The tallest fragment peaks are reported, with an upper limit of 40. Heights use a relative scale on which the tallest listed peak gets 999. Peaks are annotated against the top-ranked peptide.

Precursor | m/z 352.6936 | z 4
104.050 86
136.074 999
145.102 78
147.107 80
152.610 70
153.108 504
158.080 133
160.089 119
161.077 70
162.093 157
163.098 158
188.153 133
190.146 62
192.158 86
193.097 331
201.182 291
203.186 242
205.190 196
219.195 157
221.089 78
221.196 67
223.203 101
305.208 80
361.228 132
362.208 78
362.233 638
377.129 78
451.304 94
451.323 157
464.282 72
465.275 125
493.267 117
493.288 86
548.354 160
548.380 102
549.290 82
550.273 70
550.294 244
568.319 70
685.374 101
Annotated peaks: 451.32 -> y1 +K(itraq8) | 548.38 -> y2 +P | 362.23 -> b1 +(itraq8)-G | 493.27 -> b2 +M | 550.29 -> b3 +G | 465.28 -> a2 | 104.05 -> imm M | 136.07 -> imm Y
Putative peptide: (itraq8)-GMGYM(ox)PK(itraq8)
Reliability: 0.95
Molecular formula: C48[13C]14H102N14[15N]2O16S2 | Explained intensity: 37% | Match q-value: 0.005 | Measured neutral mass: 1406.745 Da | Residues the ladder does not order: Y4-M5

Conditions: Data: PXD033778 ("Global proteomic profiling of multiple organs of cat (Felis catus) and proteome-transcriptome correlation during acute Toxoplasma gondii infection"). Biological source: Felis catus. Sample conditions: time: 7 days post-infection. Digestion protease: trypsin. Which instrument? TripleTOF 5600.